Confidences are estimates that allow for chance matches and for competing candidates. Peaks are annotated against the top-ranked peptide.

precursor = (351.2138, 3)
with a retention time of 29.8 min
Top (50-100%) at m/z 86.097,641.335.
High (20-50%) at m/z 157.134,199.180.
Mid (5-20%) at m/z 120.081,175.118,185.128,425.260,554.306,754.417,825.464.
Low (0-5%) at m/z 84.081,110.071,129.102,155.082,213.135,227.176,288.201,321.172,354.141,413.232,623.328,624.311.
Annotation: 175.118 -> y1 +R; 288.201 -> y2 +L; 425.260 -> y3 +H; 213.135 -> y3²⁺; 554.306 -> y4 +E; 641.335 -> y5 +S; 321.172 -> y5²⁺; 754.417 -> y6 +I; 825.464 -> y7 +A; 413.232 -> y7²⁺; 227.176 -> b2 +II; 623.328 -> y5-H2O; 624.311 -> y5-NH3; 199.180 -> a2; 157.134 -> internal-IA-CO; 185.128 -> internal-IA; 354.141 -> internal-SEH; 86.097 -> immonium L/I; 110.071 -> immonium H
Assignment: IIAISEHLR (high)
Mods: none; Calculated monoisotopic mass: 1050.6186 Da; Precursor error: +0.9 ppm; Matched intensity: 96%; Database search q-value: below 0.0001; Protein match: CT20 family protein (SMACR_01707, A0A8S8ZYI4); Residues: 85-93; Organism: Sordaria macrospora; Measured neutral mass: 1050.620 Da; Stretches of unproven order: none

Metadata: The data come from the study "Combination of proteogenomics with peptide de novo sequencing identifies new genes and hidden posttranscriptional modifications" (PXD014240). The material is from Sordaria macrospora. Sample conditions: strain: R19027 (wild type); genotype: wild type; genome: PRJNA391581; material: mycelium; time: 7 days; medium: BMM liquid medium; method: trypsin digestion, pH 8. Proteins were proteolysed with trypsin.